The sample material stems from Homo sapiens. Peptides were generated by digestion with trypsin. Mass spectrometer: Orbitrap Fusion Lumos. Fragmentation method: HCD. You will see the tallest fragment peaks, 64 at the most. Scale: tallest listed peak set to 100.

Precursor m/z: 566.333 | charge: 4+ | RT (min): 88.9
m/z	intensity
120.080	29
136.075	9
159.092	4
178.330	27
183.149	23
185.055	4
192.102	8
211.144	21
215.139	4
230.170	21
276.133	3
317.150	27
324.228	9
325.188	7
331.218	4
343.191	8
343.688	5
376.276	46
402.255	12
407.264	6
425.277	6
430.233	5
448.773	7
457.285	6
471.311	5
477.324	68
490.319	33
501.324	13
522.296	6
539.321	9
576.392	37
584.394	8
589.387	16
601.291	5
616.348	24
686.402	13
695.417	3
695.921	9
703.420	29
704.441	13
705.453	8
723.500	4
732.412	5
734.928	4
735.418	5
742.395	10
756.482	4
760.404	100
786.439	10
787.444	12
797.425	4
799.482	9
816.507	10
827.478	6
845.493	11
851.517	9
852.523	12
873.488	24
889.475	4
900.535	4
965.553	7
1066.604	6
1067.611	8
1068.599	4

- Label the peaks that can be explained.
  120.080 is immonium F | 183.149 is int IP-CO | 211.144 is int IP | 215.139 is int LT | 230.170 is intact tag | 276.133 is int FQ | 324.228 is int IPL | 331.218 is b1+ | 376.276 is y1+ | 402.255 is b2+ | 425.277 is int PLLT | 477.324 is y2+ | 501.324 is b3+ | 539.321 is int PLLTN | 576.392 is y3+ | 616.348 is b4+ | 695.417 is y10++ | 732.412 is a6+ | 742.395 is b6-H2O+ | 760.404 is b6+ | 845.493 is a7+ | 851.517 is y5+ | 873.488 is b7+ | 965.553 is y6+ | 1066.604 is y7+

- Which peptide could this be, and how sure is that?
  [+229.1629]-TAVDSGIPLLTNFQVTK[+229.1629]
Probability correct: 0.99
Close rivals: n/a

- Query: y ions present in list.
  y1, y2, y3, y5, y6, y7 and y10.